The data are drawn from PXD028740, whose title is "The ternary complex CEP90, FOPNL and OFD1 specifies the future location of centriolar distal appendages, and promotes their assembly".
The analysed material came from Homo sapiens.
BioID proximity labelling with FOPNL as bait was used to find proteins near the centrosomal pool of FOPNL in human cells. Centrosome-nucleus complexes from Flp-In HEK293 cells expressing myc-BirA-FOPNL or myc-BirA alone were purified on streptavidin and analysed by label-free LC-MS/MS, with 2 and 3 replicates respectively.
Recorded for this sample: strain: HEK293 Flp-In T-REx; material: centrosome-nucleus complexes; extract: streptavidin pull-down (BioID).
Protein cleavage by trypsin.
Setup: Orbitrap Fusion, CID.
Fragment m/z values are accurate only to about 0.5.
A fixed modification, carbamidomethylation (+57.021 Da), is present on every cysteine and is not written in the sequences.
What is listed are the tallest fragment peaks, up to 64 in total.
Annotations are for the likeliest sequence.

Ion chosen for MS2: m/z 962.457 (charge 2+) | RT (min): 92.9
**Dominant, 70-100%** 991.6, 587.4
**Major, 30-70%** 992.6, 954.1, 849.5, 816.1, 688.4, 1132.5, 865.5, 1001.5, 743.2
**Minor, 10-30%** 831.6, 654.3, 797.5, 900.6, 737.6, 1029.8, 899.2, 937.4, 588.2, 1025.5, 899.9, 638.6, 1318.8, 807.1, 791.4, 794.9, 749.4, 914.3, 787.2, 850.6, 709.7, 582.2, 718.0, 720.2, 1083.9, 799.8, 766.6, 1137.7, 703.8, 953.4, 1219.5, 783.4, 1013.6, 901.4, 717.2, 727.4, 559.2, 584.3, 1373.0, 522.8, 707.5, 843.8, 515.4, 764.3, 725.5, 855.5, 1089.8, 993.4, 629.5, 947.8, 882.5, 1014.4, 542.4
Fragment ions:
- y5, 587.4
- y6, 688.4
- a7, 764.3
- y7-H2O, 783.4
- y16²⁺ or y8-H2O, 882.5
- y8, 900.6
- prec-H2O²⁺, 953.4
- y9, 1001.5
- y10, 1132.5
- b11-NH3, 1219.5
- y12, 1318.8
Suggested sequence: CQSTEDAMTVLTPLTEK
Estimated probability: 0.70
Also possible: -